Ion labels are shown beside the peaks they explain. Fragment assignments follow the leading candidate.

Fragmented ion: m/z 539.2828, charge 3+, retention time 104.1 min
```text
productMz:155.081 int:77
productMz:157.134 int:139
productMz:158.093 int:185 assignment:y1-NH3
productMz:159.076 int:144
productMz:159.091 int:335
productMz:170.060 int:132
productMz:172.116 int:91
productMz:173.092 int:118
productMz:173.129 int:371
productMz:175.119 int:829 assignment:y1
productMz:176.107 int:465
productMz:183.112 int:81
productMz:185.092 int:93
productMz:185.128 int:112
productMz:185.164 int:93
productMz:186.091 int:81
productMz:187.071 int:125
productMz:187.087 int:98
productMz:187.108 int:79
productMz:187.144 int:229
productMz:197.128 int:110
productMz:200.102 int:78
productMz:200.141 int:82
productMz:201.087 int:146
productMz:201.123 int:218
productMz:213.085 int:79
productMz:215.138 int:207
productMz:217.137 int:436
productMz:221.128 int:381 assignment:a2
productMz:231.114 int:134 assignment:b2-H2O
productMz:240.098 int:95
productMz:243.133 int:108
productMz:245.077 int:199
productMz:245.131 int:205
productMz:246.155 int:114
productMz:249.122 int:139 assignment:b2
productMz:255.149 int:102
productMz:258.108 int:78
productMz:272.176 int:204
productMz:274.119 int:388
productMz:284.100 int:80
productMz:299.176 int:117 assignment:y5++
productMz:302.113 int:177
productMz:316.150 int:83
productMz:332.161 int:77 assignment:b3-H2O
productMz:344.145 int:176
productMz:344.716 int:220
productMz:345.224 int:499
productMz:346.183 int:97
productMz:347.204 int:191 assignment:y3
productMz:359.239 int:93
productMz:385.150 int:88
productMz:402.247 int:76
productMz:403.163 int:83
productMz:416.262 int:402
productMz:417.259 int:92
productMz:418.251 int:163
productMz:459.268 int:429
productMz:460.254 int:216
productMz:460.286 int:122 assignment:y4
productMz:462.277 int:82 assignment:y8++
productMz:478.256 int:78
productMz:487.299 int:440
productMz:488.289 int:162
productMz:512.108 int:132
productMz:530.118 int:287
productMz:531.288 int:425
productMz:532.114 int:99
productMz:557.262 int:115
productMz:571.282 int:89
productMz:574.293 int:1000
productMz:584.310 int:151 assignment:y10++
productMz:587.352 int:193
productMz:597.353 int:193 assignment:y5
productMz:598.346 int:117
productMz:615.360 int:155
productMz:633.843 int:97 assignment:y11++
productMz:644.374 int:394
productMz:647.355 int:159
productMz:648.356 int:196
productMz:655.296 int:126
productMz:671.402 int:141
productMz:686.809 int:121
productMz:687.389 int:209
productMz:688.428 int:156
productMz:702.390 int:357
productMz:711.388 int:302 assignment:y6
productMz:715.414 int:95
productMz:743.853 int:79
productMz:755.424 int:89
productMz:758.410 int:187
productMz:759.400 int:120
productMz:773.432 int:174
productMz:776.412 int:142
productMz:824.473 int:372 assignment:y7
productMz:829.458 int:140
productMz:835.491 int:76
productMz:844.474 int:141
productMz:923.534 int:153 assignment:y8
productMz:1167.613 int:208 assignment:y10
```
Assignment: FTTVDEVLNHIATR
Assignment confidence: high
Other candidates: none close
Calculated mass: 1614.8366 Da | Precursor error: -6.2 ppm | Explained intensity: 20% | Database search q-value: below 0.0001 | Protein match: Amidohydrolase domain protein (SPOA0316, Q5LKR5) | Protein positions: 99-112 | Species: Ruegeria pomeroyi | Observed mass: 1614.827 Da | Order taken from the database: F1-T2, D5-E6, A12-T13

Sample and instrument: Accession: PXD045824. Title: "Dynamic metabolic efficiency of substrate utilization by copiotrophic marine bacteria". The study's record names Alteromonas macleodii and Ruegeria pomeroyi DSS-3. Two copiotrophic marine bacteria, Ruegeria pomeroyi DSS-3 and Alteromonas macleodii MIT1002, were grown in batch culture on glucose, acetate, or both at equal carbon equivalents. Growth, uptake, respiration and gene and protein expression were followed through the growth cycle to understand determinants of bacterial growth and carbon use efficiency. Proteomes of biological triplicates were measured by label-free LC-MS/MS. Digestion enzyme: trypsin. Note that the instrument was Orbitrap Fusion.